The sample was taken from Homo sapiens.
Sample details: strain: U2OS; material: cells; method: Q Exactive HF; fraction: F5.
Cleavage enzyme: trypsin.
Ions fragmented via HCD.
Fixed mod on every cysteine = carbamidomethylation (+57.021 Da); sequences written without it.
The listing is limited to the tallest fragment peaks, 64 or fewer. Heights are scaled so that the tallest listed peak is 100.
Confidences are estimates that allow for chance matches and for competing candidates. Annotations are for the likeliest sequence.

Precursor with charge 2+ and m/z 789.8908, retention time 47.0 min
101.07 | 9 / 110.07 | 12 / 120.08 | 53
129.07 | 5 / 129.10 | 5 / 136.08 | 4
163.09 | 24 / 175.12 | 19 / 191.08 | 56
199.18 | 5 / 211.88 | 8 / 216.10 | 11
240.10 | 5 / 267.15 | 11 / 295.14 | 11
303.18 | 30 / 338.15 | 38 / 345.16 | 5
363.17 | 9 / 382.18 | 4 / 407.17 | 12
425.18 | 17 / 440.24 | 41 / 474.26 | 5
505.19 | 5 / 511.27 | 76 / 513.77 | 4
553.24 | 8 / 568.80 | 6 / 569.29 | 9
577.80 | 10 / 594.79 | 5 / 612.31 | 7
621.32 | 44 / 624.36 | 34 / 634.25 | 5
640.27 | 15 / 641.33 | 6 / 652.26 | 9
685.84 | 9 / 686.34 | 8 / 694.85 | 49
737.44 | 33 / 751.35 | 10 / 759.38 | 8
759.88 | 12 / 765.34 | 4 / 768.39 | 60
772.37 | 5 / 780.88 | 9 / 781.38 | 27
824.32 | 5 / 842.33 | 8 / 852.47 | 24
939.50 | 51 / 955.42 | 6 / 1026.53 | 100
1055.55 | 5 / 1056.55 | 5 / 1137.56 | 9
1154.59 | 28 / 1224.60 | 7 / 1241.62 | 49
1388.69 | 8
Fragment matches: y1 +R = 175.12, y2 +Q = 303.18, y3 +H = 440.24, y4 +A = 511.27, y5 +I = 624.36, y6 +L = 737.44, y7 +D = 852.47, y8 +S = 939.50, y9 +S = 1026.53, y9^2 = 513.77, y10 +Q = 1154.59, y10^2 = 577.80, y11 +S = 1241.62, y11^2 = 621.32, y12 +F = 1388.69, y12^2 = 694.85, b1 +(+43.01)-F = 191.08, b2 +F = 338.15, b3 +S = 425.18, b4 +Q = 553.24, b5 +S = 640.27, b7 +SD = 842.33, b8 +L = 955.42, y10-17 = 1137.56, y10-18^2 = 568.80, y10-17^2 = 569.29, y11-17 = 1224.60, y11-18^2 = 612.31, y12-18^2 = 685.84, y12-17^2 = 686.34, b3-18 = 407.17, b7-18 = 824.32, a1 = 163.09, precursor-18^2 = 780.88, precursor-17^2 = 781.38, SQ internal = 216.10, FSQ-18 internal = 345.16, FSQ internal = 363.17, imm Q = 101.07, imm H = 110.07, imm F = 120.08
Candidate: (+43.01)-FFSQSSDLIAHQR
Est. probability: 0.99
Other possibilities: none
Calculated monoisotopic mass: 1577.7587 Da
Precursor mass error: +5.3 ppm
Intensity explained: 83%
Bond coverage: 12 of 12
Protein: Zinc finger protein 772 (ZNF772, Q68DY9)
Position in protein: 414-426
Taxon: Homo sapiens
Stretches of unproven order: none